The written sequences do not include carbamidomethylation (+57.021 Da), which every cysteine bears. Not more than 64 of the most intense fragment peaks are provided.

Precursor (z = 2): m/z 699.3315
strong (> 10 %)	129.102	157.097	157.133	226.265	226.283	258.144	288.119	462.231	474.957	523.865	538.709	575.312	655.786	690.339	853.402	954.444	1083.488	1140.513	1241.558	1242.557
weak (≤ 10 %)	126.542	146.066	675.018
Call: GVTGETYN(deam)IGTER
Chance of being right: 0.99
Runners-up: none in contention
Mods: deamidation on N8; Calculated monoisotopic mass: 1396.6470 Da; Cleavages seen: 8 of 12; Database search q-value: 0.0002; Residues the ladder does not order: G1-V2, G10-R13
Peak assignments:
m/z 462.231: y4
m/z 575.312: y5
m/z 690.339: y6
m/z 853.402: y7
m/z 954.444: y8
m/z 1083.488: y9
m/z 1140.513: y10
m/z 1241.558: y11
m/z 157.097: b2
m/z 258.144: b3
m/z 129.102: a2
m/z 288.119: internal-TGE
m/z 1242.557: y11 iso1

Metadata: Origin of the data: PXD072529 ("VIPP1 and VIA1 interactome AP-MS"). Organisms in this study: Synechocystis sp. PCC 6803 and Chlamydomonas reinhardtii. Conditions of this sample: extract: co-immunoprecipitation eluate, in-gel trypsin digest. The protease here was trypsin. Peptides were fragmented with HCD.